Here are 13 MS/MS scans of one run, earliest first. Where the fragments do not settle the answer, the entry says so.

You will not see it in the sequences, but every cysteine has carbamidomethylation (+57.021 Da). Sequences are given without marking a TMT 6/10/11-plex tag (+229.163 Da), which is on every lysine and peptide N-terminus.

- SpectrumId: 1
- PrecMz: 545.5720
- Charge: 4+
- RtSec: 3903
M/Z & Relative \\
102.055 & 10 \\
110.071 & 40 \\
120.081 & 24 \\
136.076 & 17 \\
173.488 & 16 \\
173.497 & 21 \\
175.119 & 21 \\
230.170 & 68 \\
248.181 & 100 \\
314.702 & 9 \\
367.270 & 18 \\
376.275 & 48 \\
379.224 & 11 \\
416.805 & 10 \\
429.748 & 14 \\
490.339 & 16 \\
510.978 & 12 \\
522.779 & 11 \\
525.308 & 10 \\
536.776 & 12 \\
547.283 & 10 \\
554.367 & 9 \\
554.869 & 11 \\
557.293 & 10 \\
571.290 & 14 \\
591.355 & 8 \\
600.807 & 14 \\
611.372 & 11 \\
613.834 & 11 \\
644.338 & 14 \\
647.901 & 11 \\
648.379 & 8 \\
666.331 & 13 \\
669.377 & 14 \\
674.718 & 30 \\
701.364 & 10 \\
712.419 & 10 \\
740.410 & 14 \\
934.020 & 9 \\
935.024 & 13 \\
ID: RLEEEGEQFVKK (very strong, 99%)
Modifications: only the fixed ones | Precursor mass error: -1.3 ppm | Backbone bonds with an ion: 7 of 11
Labelled peaks: 102.055 -> imm E | 120.081 -> imm F | 230.170 -> tag ion | 314.702 -> b3 2+ | 367.270 -> y2 2+ | 376.275 -> y1 | 379.224 -> b4 2+ | 416.805 -> y3 2+ | 490.339 -> y4 2+ | 536.776 -> b7 2+ | 554.367 -> y5 2+ | 554.869 -> y5 2+ isotope | 600.807 -> b8 2+ | 611.372 -> b3-NH3 | 740.410 -> b4-NH3

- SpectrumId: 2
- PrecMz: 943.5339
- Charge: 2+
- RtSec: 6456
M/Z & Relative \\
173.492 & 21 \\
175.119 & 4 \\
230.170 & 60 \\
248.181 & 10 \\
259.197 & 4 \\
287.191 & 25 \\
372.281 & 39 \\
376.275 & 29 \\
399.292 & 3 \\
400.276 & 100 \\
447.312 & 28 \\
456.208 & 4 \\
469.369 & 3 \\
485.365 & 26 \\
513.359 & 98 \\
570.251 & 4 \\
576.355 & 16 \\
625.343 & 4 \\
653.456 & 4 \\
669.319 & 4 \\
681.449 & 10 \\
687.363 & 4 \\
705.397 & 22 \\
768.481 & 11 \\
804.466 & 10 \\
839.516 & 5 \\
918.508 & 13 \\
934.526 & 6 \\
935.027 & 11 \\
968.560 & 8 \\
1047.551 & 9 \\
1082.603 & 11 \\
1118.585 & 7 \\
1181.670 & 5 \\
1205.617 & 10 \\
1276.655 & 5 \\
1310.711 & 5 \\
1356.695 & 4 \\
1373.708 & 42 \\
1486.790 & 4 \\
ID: GLLPASAENVEEAK (very strong, 99%)
Modifications: only the fixed ones | Precursor mass error: -1.6 ppm | Backbone bonds with an ion: 13 of 13
Labelled peaks: 230.170 -> tag ion | 259.197 -> a1 | 287.191 -> b1 | 372.281 -> a2 | 376.275 -> y1 | 400.276 -> b2 | 447.312 -> y2 | 456.208 -> internal PASAE | 485.365 -> a3 | 513.359 -> b3 | 570.251 -> internal PASAEN | 576.355 -> y3 | 653.456 -> a5 | 681.449 -> b5 | 687.363 -> y11 2+ | 705.397 -> y4 | 768.481 -> b6 | 804.466 -> y5 | 839.516 -> b7 | 918.508 -> y6 | 934.526 -> parent-H2O 2+ | 935.027 -> parent-NH3 2+ | 968.560 -> b8 | 1047.551 -> y7 | 1082.603 -> b9 | 1118.585 -> y8 | 1181.670 -> b10 | 1205.617 -> y9 | 1276.655 -> y10 | 1310.711 -> b11 | 1373.708 -> y11 | 1486.790 -> y12

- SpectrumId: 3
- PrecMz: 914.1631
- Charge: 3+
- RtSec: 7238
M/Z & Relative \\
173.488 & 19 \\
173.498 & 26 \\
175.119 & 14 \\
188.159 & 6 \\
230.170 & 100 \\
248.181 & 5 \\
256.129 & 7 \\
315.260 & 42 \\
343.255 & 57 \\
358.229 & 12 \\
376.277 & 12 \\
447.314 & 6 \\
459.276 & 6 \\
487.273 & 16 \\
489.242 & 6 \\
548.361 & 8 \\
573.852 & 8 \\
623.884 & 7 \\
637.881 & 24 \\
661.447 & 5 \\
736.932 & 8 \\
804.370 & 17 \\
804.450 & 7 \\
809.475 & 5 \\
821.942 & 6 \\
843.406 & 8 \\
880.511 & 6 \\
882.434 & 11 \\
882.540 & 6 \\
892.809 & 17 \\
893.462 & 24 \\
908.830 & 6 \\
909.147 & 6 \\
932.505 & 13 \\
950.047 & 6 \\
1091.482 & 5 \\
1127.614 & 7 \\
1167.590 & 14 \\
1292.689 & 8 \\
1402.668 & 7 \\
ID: QEPGSDAEIKEFAAGYNVK (strong, 90%)
Modifications: only the fixed ones | Precursor mass error: -0.5 ppm | Backbone bonds with an ion: 7 of 18 | Taxon: Sus scrofa
Labelled peaks: 230.170 -> tag ion | 358.229 -> b1 | 376.277 -> y1 | 459.276 -> a2 | 487.273 -> b2 | 809.475 -> y5 | 821.942 -> b11 2+ | 843.406 -> b6 | 880.511 -> y6 | 1127.614 -> y17 2+

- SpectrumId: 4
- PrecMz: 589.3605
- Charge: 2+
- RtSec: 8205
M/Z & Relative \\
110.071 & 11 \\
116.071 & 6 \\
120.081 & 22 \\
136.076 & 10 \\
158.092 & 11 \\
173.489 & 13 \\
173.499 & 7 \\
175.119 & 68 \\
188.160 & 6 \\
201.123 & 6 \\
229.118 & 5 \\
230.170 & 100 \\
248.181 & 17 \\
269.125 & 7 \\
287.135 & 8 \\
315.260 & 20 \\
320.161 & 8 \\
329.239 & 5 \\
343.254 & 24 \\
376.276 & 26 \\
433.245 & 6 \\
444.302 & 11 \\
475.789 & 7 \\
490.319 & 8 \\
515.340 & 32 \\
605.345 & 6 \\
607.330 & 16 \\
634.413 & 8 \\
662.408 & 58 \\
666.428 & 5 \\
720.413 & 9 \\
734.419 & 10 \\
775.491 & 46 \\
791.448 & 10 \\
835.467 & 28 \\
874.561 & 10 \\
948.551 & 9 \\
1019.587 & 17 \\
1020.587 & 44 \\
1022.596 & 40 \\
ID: ITAFLVER (moderate, 65%); alternatively ITAFIVER (very weak, 30%)
The sequence fits with Ile and with Leu.
Labelled peaks under the best match: 120.081 -> imm F | 158.092 -> y1-NH3 | 175.119 -> y1 | 201.123 -> internal VE-CO | 229.118 -> internal VE | 230.170 -> tag ion | 287.135 -> y2-NH3 | 315.260 -> a1 | 320.161 -> internal TAF | 343.254 -> b1 | 433.245 -> internal TAFL | 444.302 -> b2 | 515.340 -> b3 | 634.413 -> a4 | 662.408 -> b4 | 734.419 -> y6 | 775.491 -> b5 | 835.467 -> y7 | 874.561 -> b6

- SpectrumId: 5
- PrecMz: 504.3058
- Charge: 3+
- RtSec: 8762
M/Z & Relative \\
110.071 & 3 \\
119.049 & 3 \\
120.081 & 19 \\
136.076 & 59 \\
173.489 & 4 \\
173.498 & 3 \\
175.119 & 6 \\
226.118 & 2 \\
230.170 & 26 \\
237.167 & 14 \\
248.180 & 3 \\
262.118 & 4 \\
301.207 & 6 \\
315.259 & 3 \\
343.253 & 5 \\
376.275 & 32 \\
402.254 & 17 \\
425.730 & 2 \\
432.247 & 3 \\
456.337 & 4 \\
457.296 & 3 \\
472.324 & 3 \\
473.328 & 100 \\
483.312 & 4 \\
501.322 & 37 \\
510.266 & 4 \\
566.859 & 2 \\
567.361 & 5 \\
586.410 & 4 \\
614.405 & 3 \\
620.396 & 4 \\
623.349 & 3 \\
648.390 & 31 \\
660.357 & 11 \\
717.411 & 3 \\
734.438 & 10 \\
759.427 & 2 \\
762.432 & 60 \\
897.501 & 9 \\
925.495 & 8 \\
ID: ATVFNYLPK (very strong, 99%)
Modifications: only the fixed ones | Precursor mass error: -0.3 ppm | Backbone bonds with an ion: 8 of 8
Labelled peaks: 120.081 -> imm F | 136.076 -> imm Y | 230.170 -> tag ion | 237.167 -> y2 2+ | 262.118 -> internal FN | 301.207 -> b1 | 376.275 -> y1 | 402.254 -> b2 | 473.328 -> y2 | 483.312 -> b3-H2O | 501.322 -> b3 | 586.410 -> y3 | 620.396 -> a4 | 648.390 -> b4 | 734.438 -> a5 | 762.432 -> b5 | 897.501 -> a6 | 925.495 -> b6

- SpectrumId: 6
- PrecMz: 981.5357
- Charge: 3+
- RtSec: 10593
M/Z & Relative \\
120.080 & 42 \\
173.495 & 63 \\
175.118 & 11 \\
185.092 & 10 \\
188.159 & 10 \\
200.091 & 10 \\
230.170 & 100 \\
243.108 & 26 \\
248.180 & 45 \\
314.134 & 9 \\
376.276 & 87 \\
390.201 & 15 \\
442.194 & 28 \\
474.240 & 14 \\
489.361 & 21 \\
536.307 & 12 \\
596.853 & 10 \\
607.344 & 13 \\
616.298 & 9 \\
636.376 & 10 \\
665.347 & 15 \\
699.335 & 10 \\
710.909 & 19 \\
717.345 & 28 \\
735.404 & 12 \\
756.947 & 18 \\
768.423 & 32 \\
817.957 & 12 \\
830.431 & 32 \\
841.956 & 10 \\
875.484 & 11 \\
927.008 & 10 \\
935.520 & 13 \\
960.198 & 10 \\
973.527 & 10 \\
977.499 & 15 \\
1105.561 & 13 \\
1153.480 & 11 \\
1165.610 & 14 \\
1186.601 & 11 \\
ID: SEFKLELDDVTSNM[Oxidation]EQIIK (strong, 90%)
Modifications: oxidation on M14 | Precursor mass error: -2.5 ppm | Backbone bonds with an ion: 6 of 18
Labelled peaks: 120.080 -> imm F | 230.170 -> tag ion | 376.276 -> y1 | 489.361 -> y2 | 596.853 -> b6 2+ | 710.909 -> b8 2+ | 768.423 -> b9 2+ | 817.957 -> b10 2+

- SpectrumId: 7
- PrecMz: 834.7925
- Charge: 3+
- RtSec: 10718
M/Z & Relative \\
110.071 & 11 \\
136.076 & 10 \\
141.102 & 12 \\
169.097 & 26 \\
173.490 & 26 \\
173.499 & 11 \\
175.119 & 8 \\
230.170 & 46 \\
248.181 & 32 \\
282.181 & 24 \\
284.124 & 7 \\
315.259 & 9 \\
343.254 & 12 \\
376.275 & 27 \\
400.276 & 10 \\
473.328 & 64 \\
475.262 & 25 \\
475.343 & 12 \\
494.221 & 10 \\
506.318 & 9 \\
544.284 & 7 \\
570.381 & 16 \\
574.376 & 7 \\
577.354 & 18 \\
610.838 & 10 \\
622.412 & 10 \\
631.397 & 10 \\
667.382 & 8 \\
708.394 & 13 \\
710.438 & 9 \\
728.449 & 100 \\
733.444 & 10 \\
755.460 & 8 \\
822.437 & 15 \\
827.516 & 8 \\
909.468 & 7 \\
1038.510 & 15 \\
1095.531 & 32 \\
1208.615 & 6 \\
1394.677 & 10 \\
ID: IYAMNSEGIGEPALVPGTPK (very strong, 99%)
Modifications: only the fixed ones | Precursor mass error: -1.9 ppm | Backbone bonds with an ion: 16 of 19
Labelled peaks: 136.076 -> imm Y | 141.102 -> internal PA-CO | 169.097 -> internal PA | 230.170 -> tag ion | 282.181 -> internal PAL | 284.124 -> internal GEP | 315.259 -> a1 | 343.254 -> b1 | 376.275 -> y1 | 473.328 -> y2 | 506.318 -> b2 | 574.376 -> y3 | 577.354 -> b3 | 631.397 -> y4 | 708.394 -> b4 | 710.438 -> y5-H2O | 728.449 -> y5 | 822.437 -> b5 | 827.516 -> y6 | 909.468 -> b6 | 1038.510 -> b7 | 1095.531 -> b8 | 1208.615 -> b9 | 1394.677 -> b11

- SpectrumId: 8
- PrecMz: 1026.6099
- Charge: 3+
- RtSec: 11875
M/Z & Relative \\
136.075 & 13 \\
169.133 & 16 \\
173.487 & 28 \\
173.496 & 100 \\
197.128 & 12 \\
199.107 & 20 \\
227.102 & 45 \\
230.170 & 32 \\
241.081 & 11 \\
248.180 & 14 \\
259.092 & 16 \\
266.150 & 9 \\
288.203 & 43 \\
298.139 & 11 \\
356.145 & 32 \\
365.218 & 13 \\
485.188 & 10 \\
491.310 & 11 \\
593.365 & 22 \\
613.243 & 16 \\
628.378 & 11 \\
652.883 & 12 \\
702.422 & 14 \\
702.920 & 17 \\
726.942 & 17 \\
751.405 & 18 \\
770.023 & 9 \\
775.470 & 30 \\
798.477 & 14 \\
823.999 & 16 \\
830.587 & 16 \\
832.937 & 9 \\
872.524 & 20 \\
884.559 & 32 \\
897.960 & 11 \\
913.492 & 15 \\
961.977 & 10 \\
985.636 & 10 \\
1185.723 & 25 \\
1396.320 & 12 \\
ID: AKDIVPGDIVEIAVGDKVPADIR (weak, 60%)
Labelled peaks: 230.170 -> tag ion | 288.203 -> y2 | 798.477 -> b11 2+ | 985.636 -> b5

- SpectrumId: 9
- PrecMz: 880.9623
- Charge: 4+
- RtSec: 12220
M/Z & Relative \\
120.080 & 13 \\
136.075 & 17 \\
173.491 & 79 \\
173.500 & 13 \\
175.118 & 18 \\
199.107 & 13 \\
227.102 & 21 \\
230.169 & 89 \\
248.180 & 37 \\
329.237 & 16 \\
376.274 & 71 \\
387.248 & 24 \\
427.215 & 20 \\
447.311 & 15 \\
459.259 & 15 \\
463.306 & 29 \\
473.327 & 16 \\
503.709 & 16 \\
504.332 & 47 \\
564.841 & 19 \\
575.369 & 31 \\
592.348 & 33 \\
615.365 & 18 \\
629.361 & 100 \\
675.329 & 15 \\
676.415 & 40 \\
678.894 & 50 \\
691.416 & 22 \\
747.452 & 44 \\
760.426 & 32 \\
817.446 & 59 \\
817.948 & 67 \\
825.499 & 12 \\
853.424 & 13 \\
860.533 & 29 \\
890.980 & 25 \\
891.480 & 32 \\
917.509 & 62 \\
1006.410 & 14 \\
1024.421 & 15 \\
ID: MQGEM[Oxidation]DSLLDPQKLEAITEPEVESK (strong, 90%)
Modifications: oxidation on M5 | Precursor mass error: -2.7 ppm | Backbone bonds with an ion: 7 of 24
Labelled peaks: 230.169 -> tag ion | 376.274 -> y1 | 459.259 -> y6 2+ | 463.306 -> y2 | 592.348 -> y3 | 675.329 -> b4 | 691.416 -> y4 | 825.499 -> internal PQKLE | 917.509 -> y6 | 1006.410 -> b7-H2O | 1024.421 -> b7

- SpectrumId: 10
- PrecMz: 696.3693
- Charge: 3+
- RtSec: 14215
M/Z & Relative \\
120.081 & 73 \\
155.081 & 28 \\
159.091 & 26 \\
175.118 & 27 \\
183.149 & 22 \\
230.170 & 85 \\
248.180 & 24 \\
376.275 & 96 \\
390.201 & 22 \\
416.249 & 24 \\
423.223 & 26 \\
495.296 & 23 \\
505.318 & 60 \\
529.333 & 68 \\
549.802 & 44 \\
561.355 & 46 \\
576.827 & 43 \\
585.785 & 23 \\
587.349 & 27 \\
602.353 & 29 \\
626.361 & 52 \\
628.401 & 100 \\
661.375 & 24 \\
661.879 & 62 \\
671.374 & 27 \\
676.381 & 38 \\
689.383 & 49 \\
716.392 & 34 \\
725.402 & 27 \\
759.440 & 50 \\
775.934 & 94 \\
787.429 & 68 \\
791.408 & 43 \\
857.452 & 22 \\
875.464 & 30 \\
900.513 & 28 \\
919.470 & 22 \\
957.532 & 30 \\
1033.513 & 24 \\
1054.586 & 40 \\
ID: WLVMCNPGLAEVIAER (very strong, 99%)
Modifications: only the fixed ones | Precursor mass error: -2.2 ppm | Backbone bonds with an ion: 12 of 15
Labelled peaks: 159.091 -> imm W | 175.118 -> y1 | 230.170 -> tag ion | 416.249 -> b1 | 529.333 -> b2 | 587.349 -> y5 | 628.401 -> b3 | 716.392 -> y6 | 759.440 -> b4 | 787.429 -> y7 | 900.513 -> y8 | 919.470 -> b5 | 957.532 -> y9 | 1033.513 -> b6 | 1054.586 -> y10
Probably mixed in: CVLSWLPPLDDGGAK (3+, m/z 696.05): 376.275 -> y1 | 561.355 -> y4 | 602.353 -> b3 | 676.381 -> y5 | 689.383 -> b4 | 791.408 -> y6 | 875.464 -> b5

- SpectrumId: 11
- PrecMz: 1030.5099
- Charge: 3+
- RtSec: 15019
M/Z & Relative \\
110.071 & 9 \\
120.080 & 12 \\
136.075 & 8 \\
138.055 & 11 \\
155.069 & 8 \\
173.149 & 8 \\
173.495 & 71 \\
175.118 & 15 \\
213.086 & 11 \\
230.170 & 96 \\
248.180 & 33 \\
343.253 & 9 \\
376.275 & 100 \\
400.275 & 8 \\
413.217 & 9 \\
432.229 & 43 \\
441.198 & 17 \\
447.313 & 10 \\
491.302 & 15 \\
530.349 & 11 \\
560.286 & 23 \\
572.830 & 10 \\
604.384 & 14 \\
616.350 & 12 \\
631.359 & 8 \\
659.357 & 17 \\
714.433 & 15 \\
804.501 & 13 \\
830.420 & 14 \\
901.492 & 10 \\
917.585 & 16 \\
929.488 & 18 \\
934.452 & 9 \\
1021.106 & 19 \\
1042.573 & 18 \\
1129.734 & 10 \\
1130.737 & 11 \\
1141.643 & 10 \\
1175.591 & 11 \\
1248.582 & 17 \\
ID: AVTDACSLQPDIDLLPFGDQTEIGER (weak, 60%)
Labelled peaks: 120.080 -> imm F | 175.118 -> y1 | 230.170 -> tag ion | 400.275 -> b2 | 616.350 -> b4 | 934.452 -> b7 | 1175.591 -> b9 | 1248.582 -> y11
Probably mixed in: SDQVNGVLVLSLLDK (2+, m/z 1029.61): 376.275 -> y1 | 432.229 -> b2 | 491.302 -> y2 | 560.286 -> b3 | 604.384 -> y3 | 659.357 -> b4 | 804.501 -> y5 | 830.420 -> b6 | 917.585 -> y6 | 929.488 -> b7 | 1042.573 -> b8 | 1129.734 -> y8 | 1141.643 -> b9

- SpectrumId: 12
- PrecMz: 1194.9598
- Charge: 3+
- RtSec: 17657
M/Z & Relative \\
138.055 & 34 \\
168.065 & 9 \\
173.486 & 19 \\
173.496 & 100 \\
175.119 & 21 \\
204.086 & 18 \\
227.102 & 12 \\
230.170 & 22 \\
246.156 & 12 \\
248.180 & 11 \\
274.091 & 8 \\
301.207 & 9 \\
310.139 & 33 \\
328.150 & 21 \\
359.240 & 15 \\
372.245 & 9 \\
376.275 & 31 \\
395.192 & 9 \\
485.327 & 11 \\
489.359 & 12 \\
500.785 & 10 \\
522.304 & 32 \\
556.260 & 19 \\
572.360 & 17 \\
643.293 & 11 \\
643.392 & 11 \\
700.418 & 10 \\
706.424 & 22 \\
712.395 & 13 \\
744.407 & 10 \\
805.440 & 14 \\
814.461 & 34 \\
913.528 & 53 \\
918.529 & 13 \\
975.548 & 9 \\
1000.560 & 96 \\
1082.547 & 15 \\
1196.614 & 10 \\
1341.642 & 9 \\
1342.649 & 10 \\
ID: ANLNYIGLDGNIGCLVNGAGLAM[Oxidation]ATM[Oxidation]DIIK (weak, 60%)
Labelled peaks: 230.170 -> tag ion | 301.207 -> b1 | 359.240 -> y4 2+ | 376.275 -> y1 | 489.359 -> y2 | 805.440 -> b5 | 918.529 -> b6 | 975.548 -> b7

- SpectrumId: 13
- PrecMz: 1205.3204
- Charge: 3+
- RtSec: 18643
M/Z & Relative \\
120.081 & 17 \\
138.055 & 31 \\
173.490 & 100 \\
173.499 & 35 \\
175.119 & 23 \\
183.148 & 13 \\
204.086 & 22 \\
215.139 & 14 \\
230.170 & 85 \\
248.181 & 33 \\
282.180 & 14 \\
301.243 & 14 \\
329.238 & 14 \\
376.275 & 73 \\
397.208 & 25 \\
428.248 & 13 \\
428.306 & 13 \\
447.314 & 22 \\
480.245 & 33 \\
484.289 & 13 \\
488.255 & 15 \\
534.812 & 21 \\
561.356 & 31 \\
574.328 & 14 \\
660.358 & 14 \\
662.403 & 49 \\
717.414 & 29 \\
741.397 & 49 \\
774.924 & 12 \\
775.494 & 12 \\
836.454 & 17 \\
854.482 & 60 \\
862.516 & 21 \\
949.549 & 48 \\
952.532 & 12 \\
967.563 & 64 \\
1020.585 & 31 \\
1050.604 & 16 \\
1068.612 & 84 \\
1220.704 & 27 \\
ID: EEGPVILTPLADTIAEEGDTISLASSITNAK (strong, 90%)
Modifications: only the fixed ones | Precursor mass error: +0.1 ppm | Backbone bonds with an ion: 14 of 30
Labelled peaks: 215.139 -> internal LT | 230.170 -> tag ion | 282.180 -> internal PLA | 376.275 -> y1 | 397.208 -> internal PLAD | 447.314 -> y2 | 488.255 -> b2 | 561.356 -> y3 | 662.403 -> y4 | 741.397 -> b5 | 775.494 -> y5 | 854.482 -> b6 | 862.516 -> y6 | 949.549 -> y7 | 967.563 -> b7 | 1020.585 -> y8 | 1050.604 -> b8-H2O | 1068.612 -> b8 | 1220.704 -> y10

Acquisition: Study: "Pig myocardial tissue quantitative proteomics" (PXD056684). Organism of origin: Sus scrofa domesticus. The study asks how low cumulative doses of doxorubicin affect the myocardium of pigs with pre-existing left ventricular pressure overload from aortic banding. Sixteen pigs were split into control, doxorubicin, banding and banding plus doxorubicin groups, and the heart tissue was analysed by TMT10plex quantitative proteomics, with groups mixed within each multiplex run. Conditions of this sample: strain: Large White; material: myocardial tissue. The proteins were cleaved with trypsin. The instrument in this experiment was Orbitrap Fusion; ions were fragmented by HCD.